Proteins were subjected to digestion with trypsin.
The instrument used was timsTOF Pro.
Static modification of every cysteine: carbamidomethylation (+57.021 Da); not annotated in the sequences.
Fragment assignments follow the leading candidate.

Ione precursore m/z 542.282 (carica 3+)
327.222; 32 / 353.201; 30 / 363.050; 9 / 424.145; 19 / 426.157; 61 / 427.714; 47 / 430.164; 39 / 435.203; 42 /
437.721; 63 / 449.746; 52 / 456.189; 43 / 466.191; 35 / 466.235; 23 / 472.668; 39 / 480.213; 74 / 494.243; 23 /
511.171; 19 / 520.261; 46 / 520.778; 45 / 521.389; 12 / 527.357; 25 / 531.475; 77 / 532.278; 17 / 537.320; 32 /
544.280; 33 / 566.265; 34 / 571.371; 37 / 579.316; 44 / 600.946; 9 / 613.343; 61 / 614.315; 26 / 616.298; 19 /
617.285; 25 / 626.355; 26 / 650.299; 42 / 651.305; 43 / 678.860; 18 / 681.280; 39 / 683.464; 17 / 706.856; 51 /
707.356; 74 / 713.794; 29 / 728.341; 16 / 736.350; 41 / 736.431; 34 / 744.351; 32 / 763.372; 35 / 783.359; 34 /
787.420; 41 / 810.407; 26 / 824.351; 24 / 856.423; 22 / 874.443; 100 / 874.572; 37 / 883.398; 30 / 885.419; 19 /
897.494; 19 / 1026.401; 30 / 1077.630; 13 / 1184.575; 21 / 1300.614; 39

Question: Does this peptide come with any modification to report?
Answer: Modifications to report: none.

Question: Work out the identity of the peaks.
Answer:
y8^2: 437.721
y4: 466.235
y5: 579.316
y11^2: 650.299
y12^2: 706.856
y12^2 iso1: 707.356
y7: 787.420
y8-H2O: 856.423
y8: 874.443
y10: 1184.575

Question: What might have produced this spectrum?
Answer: VLIDFYSAHLDGFK, probability 0.99

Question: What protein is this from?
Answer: DNA repair protein RecO (recO, A5FM31), residues 211 to 224.

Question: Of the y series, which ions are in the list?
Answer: y4, y5, y7, y8, y10, y11 and y12.

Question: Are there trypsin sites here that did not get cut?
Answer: No missed cleavages.